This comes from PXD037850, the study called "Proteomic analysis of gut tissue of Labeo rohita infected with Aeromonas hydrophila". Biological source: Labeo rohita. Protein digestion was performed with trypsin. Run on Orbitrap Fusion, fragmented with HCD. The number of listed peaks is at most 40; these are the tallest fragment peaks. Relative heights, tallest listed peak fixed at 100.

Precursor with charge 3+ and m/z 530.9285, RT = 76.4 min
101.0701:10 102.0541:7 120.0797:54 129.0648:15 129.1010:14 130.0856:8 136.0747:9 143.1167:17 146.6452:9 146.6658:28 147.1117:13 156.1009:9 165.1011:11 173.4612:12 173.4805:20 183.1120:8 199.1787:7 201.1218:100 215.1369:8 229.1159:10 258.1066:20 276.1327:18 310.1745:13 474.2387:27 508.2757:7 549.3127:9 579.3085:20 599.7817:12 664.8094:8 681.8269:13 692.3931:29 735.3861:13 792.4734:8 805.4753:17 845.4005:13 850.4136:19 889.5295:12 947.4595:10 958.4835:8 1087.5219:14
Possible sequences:
1. DIFQEIYDKEYK (confidence 99%)
Chemical formula: C74H107N15O24
Precursor mass error: +1.5 ppm
Matched intensity: 51%
Cleavages seen: 6 of 11
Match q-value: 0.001
Measured neutral mass: 1589.764 Da
Annotated peaks:
147.1117,y1+
310.1745,y2+
845.4005,y6+
958.4835,y7+
1087.5219,y8+
681.8269,y10++
229.1159,b2+
129.1010,y1-H2O+
130.0856,y1-NH3+
599.7817,y9-NH3++
201.1218,a2+
258.1066,internal-QE
276.1327,internal-FQ
101.0701,immonium Q
102.0541,immonium E
120.0797,immonium F
136.0747,immonium Y